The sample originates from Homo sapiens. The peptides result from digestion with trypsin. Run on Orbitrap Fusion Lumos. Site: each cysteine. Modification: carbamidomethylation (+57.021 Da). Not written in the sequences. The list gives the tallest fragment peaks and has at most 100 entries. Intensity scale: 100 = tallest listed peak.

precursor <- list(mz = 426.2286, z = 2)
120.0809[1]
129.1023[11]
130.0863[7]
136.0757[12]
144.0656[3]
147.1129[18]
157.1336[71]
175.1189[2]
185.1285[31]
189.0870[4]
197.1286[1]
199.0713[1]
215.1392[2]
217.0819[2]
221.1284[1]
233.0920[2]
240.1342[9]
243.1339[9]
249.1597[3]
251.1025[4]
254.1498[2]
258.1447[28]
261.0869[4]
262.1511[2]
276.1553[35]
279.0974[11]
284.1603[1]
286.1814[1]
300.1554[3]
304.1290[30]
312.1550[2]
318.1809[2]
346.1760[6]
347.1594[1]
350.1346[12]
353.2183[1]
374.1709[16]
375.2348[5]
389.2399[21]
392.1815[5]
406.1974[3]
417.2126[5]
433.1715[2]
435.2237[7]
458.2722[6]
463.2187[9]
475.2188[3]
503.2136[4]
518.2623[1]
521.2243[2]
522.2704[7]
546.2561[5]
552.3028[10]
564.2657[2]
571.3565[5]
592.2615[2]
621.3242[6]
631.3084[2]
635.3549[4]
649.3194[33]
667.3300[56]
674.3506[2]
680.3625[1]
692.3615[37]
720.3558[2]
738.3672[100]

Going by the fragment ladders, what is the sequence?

The neutral mass of the precursor (m/z 426.2286, 2+) is 850.443 Da.

y ions, from the C-terminus, starting at water plus a proton (19.018):
y1 147.1129: +128.0951 = K
y2 276.1553: +129.0424 = E
y3 389.2399: +113.0846 = L/I
y4 552.3028: +163.0629 = Y
y5 667.3300: +115.0272 = perhaps D
y6 738.3672: +71.0372 = A
How far from the last y ion to MH+? 113.08 = L/I

b series (read from the N-terminus; start 1.007, a proton):
b2 185.1285: +184.1212 = a gap that may be A + L/I (this step gives no order)
b3 300.1554: +115.0269 = perhaps D
b4 463.2187: +163.0633 = Y
Last b ion to whole peptide (MH+, less water): 370.22 = an unresolved gap

Together the steps give LA{115.0269}YLEK, with each open stretch written as its mass. Leu and Ile weigh the same, so both are written L.

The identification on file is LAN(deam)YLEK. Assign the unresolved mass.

N(deam) weighs 115.027, for the gap of 115.0269.
The peptide's calculated mass is 850.444 Da.

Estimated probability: 99%
Peak labels: y1+ = 147.1129, y2+ = 276.1553, y3+ = 389.2399, y4+ = 552.3028, y5+ = 667.3300, y6+ = 738.3672, b2+ = 185.1285, b3+ = 300.1554, b4+ = 463.2187, y1-H2O+ = 129.1023, y1-NH3+ = 130.0863, y2-H2O+ = 258.1447, y5-H2O+ = 649.3194, y6-H2O+ = 720.3558, a2+ = 157.1336, a4+ = 435.2237, int. LE-CO = 215.1392, int. LE = 243.1339, int. N(deam)Y-CO = 251.1025, int. N(deam)Y = 279.0974, int. AN(deam)Y = 350.1346, int. N(deam)YL = 392.1815, int. YLE = 406.1974, int. N(deam)YLE = 521.2243, imm(Y) = 136.0757